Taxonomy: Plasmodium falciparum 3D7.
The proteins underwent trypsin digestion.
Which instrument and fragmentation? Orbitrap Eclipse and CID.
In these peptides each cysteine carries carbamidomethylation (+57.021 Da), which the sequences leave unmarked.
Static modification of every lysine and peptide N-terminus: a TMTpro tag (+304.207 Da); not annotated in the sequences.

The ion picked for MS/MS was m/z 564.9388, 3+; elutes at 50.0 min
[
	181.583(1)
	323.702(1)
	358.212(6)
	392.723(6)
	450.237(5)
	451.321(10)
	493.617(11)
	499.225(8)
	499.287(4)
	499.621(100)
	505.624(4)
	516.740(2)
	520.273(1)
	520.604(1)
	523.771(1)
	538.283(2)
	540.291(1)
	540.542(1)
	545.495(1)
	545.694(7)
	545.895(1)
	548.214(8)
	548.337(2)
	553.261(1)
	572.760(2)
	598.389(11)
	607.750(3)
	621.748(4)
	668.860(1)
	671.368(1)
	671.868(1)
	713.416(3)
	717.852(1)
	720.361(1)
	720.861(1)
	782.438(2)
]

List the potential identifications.
  RNAS(+79.97)S(+79.97)DFK, very strong, 99%

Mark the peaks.
598.389 y2, 451.321 y1, 548.214 b6^2+, 499.225 b6-H3PO4^2+, 358.212 b4-H3PO4^2+, 621.748 b7^2+, 713.416 y3, 607.750 y7-H2O^2+, 782.438 y4-H3PO4, 572.760 b7-H3PO4^2+, 323.702 b3^2+

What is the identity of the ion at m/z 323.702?
The peak at m/z 323.702 belongs to b3^2+, i.e. the first 3 residues (RNA), charge 2+.

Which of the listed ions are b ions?
b3, b6 and b7.